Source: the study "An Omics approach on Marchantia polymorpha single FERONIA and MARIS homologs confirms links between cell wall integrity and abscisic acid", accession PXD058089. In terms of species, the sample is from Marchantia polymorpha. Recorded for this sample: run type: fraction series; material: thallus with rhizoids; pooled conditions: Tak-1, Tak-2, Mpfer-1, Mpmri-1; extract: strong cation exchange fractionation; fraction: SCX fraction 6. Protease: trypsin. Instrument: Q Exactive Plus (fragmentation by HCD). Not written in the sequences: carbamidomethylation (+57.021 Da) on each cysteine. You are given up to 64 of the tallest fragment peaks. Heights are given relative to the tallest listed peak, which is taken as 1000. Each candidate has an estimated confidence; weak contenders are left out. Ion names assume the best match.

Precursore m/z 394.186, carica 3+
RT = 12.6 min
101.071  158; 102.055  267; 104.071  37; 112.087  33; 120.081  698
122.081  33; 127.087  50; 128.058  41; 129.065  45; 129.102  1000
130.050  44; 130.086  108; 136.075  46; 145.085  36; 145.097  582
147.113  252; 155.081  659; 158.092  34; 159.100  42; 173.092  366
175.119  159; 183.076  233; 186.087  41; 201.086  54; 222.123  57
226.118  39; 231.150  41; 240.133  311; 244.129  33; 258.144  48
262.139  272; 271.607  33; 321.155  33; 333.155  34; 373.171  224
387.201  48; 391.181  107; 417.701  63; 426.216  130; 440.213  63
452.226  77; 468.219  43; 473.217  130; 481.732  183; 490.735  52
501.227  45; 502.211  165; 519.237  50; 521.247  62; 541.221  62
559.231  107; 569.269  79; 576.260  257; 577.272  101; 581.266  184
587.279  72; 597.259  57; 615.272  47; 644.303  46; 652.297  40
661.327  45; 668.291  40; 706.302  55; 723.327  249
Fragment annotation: 147.113: y(1) +K, 262.139: y(2) +D, 391.181: y(3) +E, 519.237: y(4) +Q, 576.260: y(5) +G, 723.327: y(6) +F, 426.216: y(7)++ +K, 490.735: y(8)++ +E, 201.086: b(2) +EA, 129.102: y(1)-H2O, 130.086: y(1)-NH3, 244.129: y(2)-H2O, 373.171: y(3)-H2O, 501.227: y(4)-H2O, 502.211: y(4)-NH3, 559.231: y(5)-NH3, 706.302: y(6)-NH3, 417.701: y(7)-NH3++, 481.732: y(8)-H2O++, 183.076: b(2)-H2O, 440.213: b(4)-H2O, 587.279: b(5)-H2O, 644.303: b(6)-H2O, 102.055: a(1), 173.092: a(2), 158.092: internal GQ-CO, 186.087: internal GQ, 240.133: internal EK-H2O, 258.144: internal EK, 333.155: internal FGQ, 101.071: Imm-Q, 120.081: Imm-F
First choice: EAEKFGQEDK
Conf.: secure
Competing matches: none in contention
PTMs: none; Cleavages seen: 8 of 9; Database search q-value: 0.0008; Protein: Uncharacterized protein (AXG93_1409s1230, A0A176WKT2); Observed mass: 1179.536 Da; Stretches of unproven order: E1-A2